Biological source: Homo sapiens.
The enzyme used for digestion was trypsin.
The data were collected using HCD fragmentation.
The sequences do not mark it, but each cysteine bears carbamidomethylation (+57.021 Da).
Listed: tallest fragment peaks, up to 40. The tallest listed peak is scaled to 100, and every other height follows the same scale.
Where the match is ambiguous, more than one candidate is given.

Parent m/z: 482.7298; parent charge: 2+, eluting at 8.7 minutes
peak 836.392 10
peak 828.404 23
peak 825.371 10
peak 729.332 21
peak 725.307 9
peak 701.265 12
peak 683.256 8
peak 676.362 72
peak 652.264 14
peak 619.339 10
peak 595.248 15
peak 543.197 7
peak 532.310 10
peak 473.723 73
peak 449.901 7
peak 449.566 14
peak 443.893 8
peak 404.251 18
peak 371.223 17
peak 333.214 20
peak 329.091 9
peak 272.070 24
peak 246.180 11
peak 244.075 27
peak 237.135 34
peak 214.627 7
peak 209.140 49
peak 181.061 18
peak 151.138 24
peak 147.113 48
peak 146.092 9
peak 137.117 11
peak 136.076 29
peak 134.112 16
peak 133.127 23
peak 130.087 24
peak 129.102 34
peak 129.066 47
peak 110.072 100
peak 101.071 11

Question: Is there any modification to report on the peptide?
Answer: Negative.

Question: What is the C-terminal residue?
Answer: Lysine (K)

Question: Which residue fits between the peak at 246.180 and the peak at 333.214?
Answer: Delta = 87.034; match: serine (S) (residue mass 87.032).

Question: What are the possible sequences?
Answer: QCGSQASVK
Posterior probability: 99%

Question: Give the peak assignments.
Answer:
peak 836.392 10 y8+
peak 828.404 23 unassigned
peak 825.371 10 unassigned
peak 729.332 21 unassigned
peak 725.307 9 unassigned
peak 701.265 12 b7-H2O+
peak 683.256 8 unassigned
peak 676.362 72 y7+
peak 652.264 14 unassigned
peak 619.339 10 y6+
peak 595.248 15 unassigned
peak 543.197 7 b5-H2O+
peak 532.310 10 y5+
peak 473.723 73 p-H2O++
peak 449.901 7 unassigned
peak 449.566 14 unassigned
peak 443.893 8 unassigned
peak 404.251 18 y4+
peak 371.223 17 unassigned
peak 333.214 20 y3+
peak 329.091 9 b3-NH3+
peak 272.070 24 b2-NH3+
peak 246.180 11 y2+
peak 244.075 27 unassigned
peak 237.135 34 unassigned
peak 214.627 7 unassigned
peak 209.140 49 unassigned
peak 181.061 18 unassigned
peak 151.138 24 unassigned
peak 147.113 48 y1+
peak 146.092 9 unassigned
peak 137.117 11 unassigned
peak 136.076 29 unassigned
peak 134.112 16 unassigned
peak 133.127 23 unassigned
peak 130.087 24 y1-NH3+
peak 129.102 34 y1-H2O+
peak 129.066 47 unassigned
peak 110.072 100 unassigned
peak 101.071 11 a1+

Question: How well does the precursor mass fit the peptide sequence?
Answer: With a calculated m/z of 482.7295, the error comes to +0.7 ppm.

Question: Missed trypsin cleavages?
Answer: No, none.

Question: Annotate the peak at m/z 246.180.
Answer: For m/z 246.180, the assignment is y2+: the last 2 residues (VK), charge 1+.

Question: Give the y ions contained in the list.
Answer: y1, y2, y3, y4, y5, y6, y7 and y8.